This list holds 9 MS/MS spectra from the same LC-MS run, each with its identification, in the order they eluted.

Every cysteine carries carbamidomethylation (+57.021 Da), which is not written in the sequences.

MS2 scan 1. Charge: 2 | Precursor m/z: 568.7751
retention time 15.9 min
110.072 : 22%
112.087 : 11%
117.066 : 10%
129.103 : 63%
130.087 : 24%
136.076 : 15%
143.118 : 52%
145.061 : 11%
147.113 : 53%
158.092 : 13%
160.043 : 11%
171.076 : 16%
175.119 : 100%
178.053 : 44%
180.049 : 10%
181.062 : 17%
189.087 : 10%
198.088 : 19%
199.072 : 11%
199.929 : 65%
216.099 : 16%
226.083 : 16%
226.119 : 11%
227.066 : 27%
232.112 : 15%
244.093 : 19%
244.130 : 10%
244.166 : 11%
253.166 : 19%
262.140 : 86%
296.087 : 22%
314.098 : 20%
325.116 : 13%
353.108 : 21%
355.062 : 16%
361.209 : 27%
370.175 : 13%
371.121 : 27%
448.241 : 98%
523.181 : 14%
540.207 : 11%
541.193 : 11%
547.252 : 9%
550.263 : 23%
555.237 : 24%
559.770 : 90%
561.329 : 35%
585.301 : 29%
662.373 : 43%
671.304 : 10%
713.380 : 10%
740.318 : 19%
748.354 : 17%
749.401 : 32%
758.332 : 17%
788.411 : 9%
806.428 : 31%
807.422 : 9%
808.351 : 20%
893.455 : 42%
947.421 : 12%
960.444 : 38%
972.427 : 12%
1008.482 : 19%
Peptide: QDSGSTISVDK
Certainty: almost certain, 99%
Next best: none in contention
Intensity explained: 53% | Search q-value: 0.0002 | Protein match: Uncharacterized protein (GEV33_004756, A0A8J6HFV5)
Peak annotations: 117.07 is int SG-CO; 129.10 is y1-H2O+; 130.09 is y1-NH3+; 145.06 is int SG; 147.11 is y1+; 171.08 is int ST-H2O; 189.09 is int ST; 216.10 is a2+; 226.08 is b2-H2O+; 227.07 is b2-NH3+; 244.09 is b2+; 244.13 is y2-H2O+; 262.14 is y2+; 314.10 is b3-NH3+; 361.21 is y3+; 371.12 is b4-NH3+; 448.24 is y4+; 559.77 is precursor-H2O++; 561.33 is y5+; 662.37 is y6+; 671.30 is b7-H2O+; 749.40 is y7+; 758.33 is b8-H2O+; 788.41 is y8-H2O+; 806.43 is y8+; 893.46 is y9+; 972.43 is b10-H2O+; 1008.48 is y10+

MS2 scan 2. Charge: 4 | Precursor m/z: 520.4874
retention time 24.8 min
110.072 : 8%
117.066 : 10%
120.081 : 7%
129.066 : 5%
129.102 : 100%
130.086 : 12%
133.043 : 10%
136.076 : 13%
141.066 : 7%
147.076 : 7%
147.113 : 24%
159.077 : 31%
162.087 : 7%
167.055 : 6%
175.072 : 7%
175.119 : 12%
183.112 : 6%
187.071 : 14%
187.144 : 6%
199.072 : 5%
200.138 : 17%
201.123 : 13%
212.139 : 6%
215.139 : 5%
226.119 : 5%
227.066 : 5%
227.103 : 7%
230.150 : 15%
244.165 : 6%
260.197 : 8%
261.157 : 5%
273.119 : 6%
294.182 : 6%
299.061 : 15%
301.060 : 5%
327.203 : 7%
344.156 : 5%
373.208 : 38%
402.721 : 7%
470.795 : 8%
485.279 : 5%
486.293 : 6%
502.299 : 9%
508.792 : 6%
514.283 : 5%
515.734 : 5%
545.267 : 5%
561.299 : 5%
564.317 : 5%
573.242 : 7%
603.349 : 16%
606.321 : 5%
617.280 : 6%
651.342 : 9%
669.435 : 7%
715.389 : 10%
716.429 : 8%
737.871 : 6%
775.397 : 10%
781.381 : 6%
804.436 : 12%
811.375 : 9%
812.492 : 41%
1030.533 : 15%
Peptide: DAEDSSSDNKPEPEQFRK
Certainty: highly likely, 90%
Next best: none in contention
Intensity explained: 33% | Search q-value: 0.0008 | Protein match: RRM domain-containing protein (GEV33_013649, A0A8J6H6V5)
Peak annotations: 120.08 is immonium F; 129.10 is y1-H2O+; 130.09 is y1-NH3+; 147.11 is y1+; 159.08 is a2+; 187.07 is b2+; 402.72 is y6++; 737.87 is y12++; 781.38 is y13++; 804.44 is y6+; 1030.53 is y8+

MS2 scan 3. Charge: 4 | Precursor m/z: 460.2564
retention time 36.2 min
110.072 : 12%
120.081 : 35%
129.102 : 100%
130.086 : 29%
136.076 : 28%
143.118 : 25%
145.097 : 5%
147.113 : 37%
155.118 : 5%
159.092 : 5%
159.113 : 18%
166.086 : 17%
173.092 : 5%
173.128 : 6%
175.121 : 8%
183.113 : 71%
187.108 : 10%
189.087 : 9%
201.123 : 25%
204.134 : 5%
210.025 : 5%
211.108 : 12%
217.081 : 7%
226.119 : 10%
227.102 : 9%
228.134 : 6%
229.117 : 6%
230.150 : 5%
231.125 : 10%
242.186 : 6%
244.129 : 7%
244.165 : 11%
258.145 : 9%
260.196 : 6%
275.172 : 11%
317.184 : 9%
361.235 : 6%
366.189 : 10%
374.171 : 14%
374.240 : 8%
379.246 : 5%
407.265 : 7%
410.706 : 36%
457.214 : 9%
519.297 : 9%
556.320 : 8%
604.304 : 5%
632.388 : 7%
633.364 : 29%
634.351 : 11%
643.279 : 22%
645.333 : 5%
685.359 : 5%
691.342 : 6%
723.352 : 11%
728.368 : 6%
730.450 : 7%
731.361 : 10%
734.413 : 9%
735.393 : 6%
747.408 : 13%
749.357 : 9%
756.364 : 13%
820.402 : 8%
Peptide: LKHVASDEEVDKIVQK
Certainty: almost certain, 99%
Next best: none in contention
Intensity explained: 28% | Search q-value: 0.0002
Peak annotations: 110.07 is immonium H; 129.10 is y1-H2O+; 130.09 is y1-NH3+; 147.11 is y1+; 242.19 is b2+; 244.17 is y4++; 258.15 is y2-NH3+; 275.17 is y2+; 361.24 is b3-H2O+; 374.24 is y3+; 379.25 is b3+; 645.33 is y11++; 730.45 is y6+

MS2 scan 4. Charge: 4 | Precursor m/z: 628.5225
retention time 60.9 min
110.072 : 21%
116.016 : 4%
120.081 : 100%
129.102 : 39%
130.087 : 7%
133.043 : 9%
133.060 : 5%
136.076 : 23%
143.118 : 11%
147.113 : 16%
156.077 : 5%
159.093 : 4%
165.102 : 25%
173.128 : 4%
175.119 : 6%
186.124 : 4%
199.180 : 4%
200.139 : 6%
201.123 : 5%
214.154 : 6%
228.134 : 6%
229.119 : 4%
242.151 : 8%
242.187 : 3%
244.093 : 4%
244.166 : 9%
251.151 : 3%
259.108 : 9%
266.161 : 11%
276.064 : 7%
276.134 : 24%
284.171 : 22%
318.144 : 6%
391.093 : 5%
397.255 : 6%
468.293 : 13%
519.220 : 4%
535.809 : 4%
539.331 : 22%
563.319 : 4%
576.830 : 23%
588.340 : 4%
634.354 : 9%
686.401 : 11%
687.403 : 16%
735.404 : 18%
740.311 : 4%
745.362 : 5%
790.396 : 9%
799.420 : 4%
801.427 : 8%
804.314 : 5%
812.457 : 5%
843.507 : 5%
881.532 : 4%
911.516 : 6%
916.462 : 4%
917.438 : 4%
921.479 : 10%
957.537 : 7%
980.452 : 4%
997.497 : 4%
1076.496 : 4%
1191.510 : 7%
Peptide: FQQDCNNDGKIDCDDFAAIHK
Certainty: almost certain, 99%
Next best: none in contention
Intensity explained: 57% | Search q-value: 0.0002
Peak annotations: 110.07 is immonium H; 120.08 is immonium F; 129.10 is y1-H2O+; 130.09 is y1-NH3+; 133.04 is immonium C(cam); 147.11 is y1+; 186.12 is int GK; 201.12 is int ID-CO; 229.12 is int ID; 242.19 is int KI; 244.09 is int QD; 251.15 is int IH; 259.11 is b2-NH3+; 266.16 is y2-H2O+; 276.06 is int DC; 276.13 is b2+; 284.17 is y2+; 391.09 is int DCD; 397.26 is y3+; 468.29 is y4+; 519.22 is b4+; 539.33 is y5+; 686.40 is y6+; 745.36 is y13++; 801.43 is y7+; 916.46 is y8+; 1076.50 is y9+; 1191.51 is y10+

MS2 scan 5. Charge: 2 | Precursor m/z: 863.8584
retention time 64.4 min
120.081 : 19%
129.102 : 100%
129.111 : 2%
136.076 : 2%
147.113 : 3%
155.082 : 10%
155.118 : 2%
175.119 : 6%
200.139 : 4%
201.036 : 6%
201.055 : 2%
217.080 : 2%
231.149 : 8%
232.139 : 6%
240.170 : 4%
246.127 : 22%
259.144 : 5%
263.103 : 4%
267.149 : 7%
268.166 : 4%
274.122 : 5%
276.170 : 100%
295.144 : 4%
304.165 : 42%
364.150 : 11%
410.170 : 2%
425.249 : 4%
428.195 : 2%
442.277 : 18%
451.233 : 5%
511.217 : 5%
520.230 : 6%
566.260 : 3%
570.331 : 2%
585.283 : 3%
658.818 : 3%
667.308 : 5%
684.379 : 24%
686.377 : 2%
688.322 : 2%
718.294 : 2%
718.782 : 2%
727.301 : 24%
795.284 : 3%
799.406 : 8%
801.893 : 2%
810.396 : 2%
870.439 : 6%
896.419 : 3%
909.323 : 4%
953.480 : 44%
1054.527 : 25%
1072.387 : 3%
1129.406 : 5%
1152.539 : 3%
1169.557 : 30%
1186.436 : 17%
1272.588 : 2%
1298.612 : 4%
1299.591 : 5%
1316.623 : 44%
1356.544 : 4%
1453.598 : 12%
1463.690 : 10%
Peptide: CLPGIGGYNCDNCAR
Certainty: almost certain, 99%
Next best: none in contention
Intensity explained: 16% | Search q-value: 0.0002 | Protein match: Delta(24)-sterol reductase (GEV33_004047, A0A8J6HQ33)
Peak annotations: 136.08 is immonium Y; 175.12 is y1+; 246.13 is a2+; 274.12 is b2+; 428.20 is b4+; 520.23 is y4+; 718.29 is y13-H2O++; 718.78 is y13-NH3++; 727.30 is y13++; 795.28 is y6+; 909.32 is y7+; 1072.39 is y8+; 1129.41 is y9+; 1186.44 is y10+; 1356.54 is y12+; 1453.60 is y13+

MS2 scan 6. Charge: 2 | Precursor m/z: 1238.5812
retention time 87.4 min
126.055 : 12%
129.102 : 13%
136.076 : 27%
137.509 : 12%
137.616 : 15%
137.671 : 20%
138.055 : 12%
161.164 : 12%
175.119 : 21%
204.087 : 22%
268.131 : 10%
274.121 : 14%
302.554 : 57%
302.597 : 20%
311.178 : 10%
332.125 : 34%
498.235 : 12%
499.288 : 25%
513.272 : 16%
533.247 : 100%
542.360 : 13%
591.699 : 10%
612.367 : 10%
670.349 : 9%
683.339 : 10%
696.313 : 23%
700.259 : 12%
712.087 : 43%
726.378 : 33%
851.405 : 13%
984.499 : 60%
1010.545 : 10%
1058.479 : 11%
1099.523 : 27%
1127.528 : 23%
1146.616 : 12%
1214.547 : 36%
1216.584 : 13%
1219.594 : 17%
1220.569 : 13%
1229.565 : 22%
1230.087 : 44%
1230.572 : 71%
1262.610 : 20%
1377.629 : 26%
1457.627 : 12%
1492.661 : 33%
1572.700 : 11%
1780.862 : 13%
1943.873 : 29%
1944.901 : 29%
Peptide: FRNDYPLIQDDDLSTGHQWR
Certainty: highly likely, 90%
Next best: none in contention
Intensity explained: 41% | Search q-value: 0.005 | Protein match: Vitellogenin domain-containing protein (GEV33_012923, A0A8J6H863)
Peak annotations: 136.08 is immonium Y; 175.12 is y1+; 533.25 is b4+; 683.34 is y5+; 696.31 is b5+; 984.50 is y8+; 1058.48 is b18++; 1099.52 is y9+; 1214.55 is y10+; 1229.57 is precursor-H2O++; 1230.09 is precursor-NH3++; 1262.61 is b10+; 1377.63 is b11+; 1457.63 is y12+; 1492.66 is b12+; 1780.86 is y15+

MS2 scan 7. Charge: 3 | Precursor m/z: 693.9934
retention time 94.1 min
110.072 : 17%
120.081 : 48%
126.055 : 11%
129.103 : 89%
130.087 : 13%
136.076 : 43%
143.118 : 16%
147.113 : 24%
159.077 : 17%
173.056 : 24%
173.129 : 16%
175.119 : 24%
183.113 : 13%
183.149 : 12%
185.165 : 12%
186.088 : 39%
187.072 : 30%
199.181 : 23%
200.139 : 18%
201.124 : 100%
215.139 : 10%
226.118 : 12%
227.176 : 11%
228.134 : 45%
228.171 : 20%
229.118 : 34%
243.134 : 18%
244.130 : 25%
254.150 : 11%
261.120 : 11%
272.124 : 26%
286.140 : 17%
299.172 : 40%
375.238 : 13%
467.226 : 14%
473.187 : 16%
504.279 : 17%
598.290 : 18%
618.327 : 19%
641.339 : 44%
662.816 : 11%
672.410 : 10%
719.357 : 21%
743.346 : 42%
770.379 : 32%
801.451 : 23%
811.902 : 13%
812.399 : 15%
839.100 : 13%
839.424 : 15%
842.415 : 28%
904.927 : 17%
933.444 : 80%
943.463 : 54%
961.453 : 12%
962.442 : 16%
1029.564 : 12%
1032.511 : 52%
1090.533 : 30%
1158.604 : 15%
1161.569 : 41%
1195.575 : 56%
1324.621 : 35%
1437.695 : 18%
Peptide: DGVGEGQLEYVYEHEVTR
Certainty: almost certain, 99%
Next best: none in contention
Intensity explained: 40% | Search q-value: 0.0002
Peak annotations: 110.07 is immonium H; 136.08 is immonium Y; 173.06 is b2+; 175.12 is y1+; 244.13 is a3+; 272.12 is b3+; 286.14 is int VGE; 299.17 is int GQL; 375.24 is y3+; 467.23 is y7++; 504.28 is y4+; 598.29 is y9++; 641.34 is y5+; 662.82 is y10++; 719.36 is y11++; 770.38 is y6+; 811.90 is y13++; 812.40 is y13++ 13C; 904.93 is y15++; 933.44 is y7+; 1032.51 is y8+; 1195.58 is y9+; 1324.62 is y10+; 1437.70 is y11+

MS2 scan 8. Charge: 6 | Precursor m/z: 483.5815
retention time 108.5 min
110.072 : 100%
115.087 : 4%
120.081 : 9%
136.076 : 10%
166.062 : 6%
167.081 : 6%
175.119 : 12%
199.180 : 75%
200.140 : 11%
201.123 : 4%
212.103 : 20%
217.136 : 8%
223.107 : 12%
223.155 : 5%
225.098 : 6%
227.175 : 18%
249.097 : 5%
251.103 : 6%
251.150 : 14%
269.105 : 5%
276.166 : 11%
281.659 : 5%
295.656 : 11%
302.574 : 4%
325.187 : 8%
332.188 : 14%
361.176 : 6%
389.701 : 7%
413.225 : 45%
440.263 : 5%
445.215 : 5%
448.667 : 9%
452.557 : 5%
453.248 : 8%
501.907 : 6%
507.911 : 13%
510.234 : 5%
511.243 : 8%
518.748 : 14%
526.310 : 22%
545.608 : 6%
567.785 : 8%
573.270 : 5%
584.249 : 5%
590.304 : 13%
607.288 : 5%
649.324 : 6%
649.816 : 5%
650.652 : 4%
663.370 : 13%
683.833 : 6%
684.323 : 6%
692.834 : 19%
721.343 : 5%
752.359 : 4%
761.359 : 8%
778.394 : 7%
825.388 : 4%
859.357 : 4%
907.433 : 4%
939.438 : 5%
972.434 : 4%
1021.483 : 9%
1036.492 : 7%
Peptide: LIPNIQHMLSDIHSYLNEDHIHTR
Certainty: almost certain, 99%
Next best: none in contention
Intensity explained: 77% | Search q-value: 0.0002
Peak annotations: 110.07 is immonium H; 136.08 is immonium Y; 175.12 is y1+; 199.18 is a2+; 201.12 is int LS; 212.10 is int PN; 223.11 is int SY-CO; 223.16 is int IH-CO; 225.10 is int HS; 227.18 is b2+; 251.10 is int SY; 251.15 is int IH; 269.11 is int HM; 276.17 is y2+; 325.19 is int IPN; 332.19 is y5++; 389.70 is y6++; 413.23 is y3+; 445.22 is y7-H2O++; 453.25 is int PNIQ; 507.91 is y12+++; 511.24 is y8++; 526.31 is y4+; 545.61 is y13+++; 567.79 is y9++; 590.30 is int PNIQH; 649.32 is y10++; 650.65 is y16+++; 663.37 is y5+; 683.83 is y11-H2O++; 684.32 is y11-NH3++; 692.83 is y11++; 721.34 is int PNIQHM; 752.36 is y12-H2O++; 761.36 is y12++; 778.39 is y6+; 907.43 is y7+; 1021.48 is y8+

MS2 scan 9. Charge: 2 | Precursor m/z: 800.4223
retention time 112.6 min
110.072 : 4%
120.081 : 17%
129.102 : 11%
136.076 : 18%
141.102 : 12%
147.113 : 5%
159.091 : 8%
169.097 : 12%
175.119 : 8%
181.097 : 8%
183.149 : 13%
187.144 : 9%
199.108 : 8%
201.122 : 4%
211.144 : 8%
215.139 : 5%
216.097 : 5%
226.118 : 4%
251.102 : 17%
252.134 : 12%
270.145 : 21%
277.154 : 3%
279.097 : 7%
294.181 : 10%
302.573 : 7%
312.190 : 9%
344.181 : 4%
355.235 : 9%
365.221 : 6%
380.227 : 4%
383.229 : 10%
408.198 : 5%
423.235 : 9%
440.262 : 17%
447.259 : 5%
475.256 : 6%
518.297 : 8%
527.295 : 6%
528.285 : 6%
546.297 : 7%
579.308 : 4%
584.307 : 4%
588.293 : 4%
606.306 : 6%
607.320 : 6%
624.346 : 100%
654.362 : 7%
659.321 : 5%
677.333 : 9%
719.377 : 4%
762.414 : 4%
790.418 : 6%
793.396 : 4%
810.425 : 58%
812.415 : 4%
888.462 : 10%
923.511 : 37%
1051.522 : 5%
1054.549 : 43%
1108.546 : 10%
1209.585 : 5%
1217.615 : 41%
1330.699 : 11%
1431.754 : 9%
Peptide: APTLYMLWPSPPAR
Certainty: almost certain, 99%
Next best: none in contention
Intensity explained: 76% | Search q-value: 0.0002
Peak annotations: 136.08 is immonium Y; 141.10 is a2+; 159.09 is immonium W; 169.10 is b2+; 175.12 is y1+; 181.10 is int PT-H2O; 187.14 is int TL-CO; 199.11 is int PT; 215.14 is int TL; 252.13 is b3-H2O+; 270.15 is b3+; 277.15 is int LY; 294.18 is int PTL-H2O; 312.19 is int PTL; 355.24 is a4+; 365.22 is b4-H2O+; 383.23 is b4+; 408.20 is int LYM; 423.24 is y4-NH3+; 440.26 is y4+; 475.26 is int PTLY; 518.30 is a5+; 527.30 is y5+; 528.29 is b5-H2O+; 546.30 is b5+; 607.32 is y6-NH3+; 624.35 is y6+; 659.32 is b6-H2O+; 677.33 is b6+; 719.38 is int PTLYML; 790.42 is b7+; 793.40 is y7-NH3+; 810.43 is y7+; 923.51 is y8+; 1054.55 is y9+; 1217.62 is y10+; 1330.70 is y11+; 1431.75 is y12+
Apparently also in the isolation window: DYNTGYSFGFGFVK, 2+, precursor 801.37. Ions: 147.11 is y1+; 279.10 is b2+; 654.36 is y6+; 888.46 is y8+; 1051.52 is y9+; 1108.55 is y10+

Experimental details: The sample originates from Tenebrio molitor. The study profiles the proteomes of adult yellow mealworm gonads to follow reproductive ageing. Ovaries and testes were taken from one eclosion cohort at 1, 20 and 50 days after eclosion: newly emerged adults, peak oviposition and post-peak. Gonad proteins digested to peptides; EASY-nLC 1200 with C18 trap and 15 cm analytical column, 120-min gradient, Q Exactive HF, data-dependent acquisition. The sample: material: ovary; time: 1 days post-eclosion. Protease: trypsin. Instrument: Q Exactive HF; fragmentation: HCD.